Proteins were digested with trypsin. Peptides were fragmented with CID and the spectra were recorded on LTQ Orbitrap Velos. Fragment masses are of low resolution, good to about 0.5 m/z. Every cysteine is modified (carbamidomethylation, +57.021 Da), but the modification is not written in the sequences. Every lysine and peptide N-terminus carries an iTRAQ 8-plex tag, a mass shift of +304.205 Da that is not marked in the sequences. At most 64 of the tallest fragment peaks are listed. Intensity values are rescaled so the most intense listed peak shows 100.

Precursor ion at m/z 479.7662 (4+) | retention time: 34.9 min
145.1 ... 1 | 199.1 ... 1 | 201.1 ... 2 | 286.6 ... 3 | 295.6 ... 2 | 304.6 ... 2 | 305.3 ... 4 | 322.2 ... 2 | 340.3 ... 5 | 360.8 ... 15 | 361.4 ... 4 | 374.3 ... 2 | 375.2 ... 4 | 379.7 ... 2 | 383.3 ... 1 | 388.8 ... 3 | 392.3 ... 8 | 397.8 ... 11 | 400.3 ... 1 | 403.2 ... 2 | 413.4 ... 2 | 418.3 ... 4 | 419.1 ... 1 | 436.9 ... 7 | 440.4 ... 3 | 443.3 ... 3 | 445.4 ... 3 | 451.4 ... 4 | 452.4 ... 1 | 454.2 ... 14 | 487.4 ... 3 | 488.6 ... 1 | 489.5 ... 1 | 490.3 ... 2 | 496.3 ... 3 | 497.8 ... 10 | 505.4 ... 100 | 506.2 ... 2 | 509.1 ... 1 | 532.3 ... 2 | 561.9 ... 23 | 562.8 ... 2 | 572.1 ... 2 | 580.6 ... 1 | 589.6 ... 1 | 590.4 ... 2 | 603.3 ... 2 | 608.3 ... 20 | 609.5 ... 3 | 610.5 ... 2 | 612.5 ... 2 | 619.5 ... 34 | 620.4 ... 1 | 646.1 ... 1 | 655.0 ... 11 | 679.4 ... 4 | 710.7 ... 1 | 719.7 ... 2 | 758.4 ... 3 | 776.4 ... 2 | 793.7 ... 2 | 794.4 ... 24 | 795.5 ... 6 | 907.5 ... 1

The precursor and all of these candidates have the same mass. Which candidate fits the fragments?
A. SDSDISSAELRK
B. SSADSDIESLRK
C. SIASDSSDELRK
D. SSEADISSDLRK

D: SSEADISSDLRK. How many b and y ions does each candidate match? 6 for A, 8 for B, 9 for C and 18 for D.

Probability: 99%
Fragment assignments:
mz,ion
360.8,y3 2+
392.3,b1
397.8,b5 2+
418.3,y4 2+
445.4,b6-H2O 2+
454.2,b6 2+
497.8,b7 2+
505.4,y6 2+
532.3,b8-H2O 2+
561.9,y7 2+
608.3,b3
609.5,b3 iso1
619.5,y8 2+
655.0,y9 2+
679.4,b4
719.7,y10 2+
794.4,b5
795.5,b5 iso1
907.5,b6